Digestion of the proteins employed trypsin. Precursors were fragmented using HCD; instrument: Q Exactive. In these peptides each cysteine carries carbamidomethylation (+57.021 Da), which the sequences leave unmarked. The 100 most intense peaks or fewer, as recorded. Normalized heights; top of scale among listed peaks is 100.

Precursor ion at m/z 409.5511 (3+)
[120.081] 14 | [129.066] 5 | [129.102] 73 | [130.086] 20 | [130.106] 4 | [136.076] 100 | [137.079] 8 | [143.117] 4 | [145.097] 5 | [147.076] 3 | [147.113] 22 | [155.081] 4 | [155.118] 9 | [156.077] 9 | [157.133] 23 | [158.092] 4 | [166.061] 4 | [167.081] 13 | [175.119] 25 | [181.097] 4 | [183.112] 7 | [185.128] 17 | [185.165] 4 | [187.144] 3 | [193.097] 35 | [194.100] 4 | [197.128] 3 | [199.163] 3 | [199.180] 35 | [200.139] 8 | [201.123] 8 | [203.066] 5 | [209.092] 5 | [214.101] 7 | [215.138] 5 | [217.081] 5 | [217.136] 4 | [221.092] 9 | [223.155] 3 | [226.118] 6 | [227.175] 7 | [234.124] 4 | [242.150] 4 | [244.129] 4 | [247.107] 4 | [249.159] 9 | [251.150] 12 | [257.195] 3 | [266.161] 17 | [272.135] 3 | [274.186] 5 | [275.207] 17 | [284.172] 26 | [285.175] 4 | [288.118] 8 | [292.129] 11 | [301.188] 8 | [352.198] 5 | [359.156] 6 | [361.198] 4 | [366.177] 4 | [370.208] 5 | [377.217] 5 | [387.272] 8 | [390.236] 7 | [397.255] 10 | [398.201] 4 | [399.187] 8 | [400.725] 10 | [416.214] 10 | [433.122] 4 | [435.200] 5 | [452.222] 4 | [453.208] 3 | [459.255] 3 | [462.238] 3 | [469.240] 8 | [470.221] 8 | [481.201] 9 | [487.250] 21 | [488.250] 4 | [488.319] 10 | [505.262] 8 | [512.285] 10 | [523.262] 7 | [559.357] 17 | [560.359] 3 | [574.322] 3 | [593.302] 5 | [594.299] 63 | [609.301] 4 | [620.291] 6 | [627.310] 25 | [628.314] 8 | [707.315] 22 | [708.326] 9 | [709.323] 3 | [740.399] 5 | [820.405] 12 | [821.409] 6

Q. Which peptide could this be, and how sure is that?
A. KATDALDDIHK (high)

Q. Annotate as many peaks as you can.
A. 129.102 y1-H2O, 284.172 y2, 627.310 y5, 147.113 y1, 487.250 b5, 130.086 y1-NH3, 266.161 y2-H2O, 397.255 y3, 416.214 b4, 512.285 y4, 481.201 int DDIH, 200.139 b2, 628.314 y5 isotope, 470.221 b5-NH3, 288.118 int ATD, 399.187 b4-NH3, 469.240 b5-H2O, 301.188 b3, 183.112 b2-NH3, 359.156 int ATDA, 740.399 y6, 244.129 b5 2+, 285.175 y2 isotope, 130.106 y1-H2O isotope, 366.177 int DIH, 488.250 b5 isotope, 609.301 y5-H2O, 398.201 b4-H2O, 459.255 a5

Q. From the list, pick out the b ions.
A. b2, b3, b4 and b5.

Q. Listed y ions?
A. y1, y2, y3, y4, y5 and y6.

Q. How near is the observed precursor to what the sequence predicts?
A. Calculation gives m/z 409.5507, hence an error of +1.0 ppm.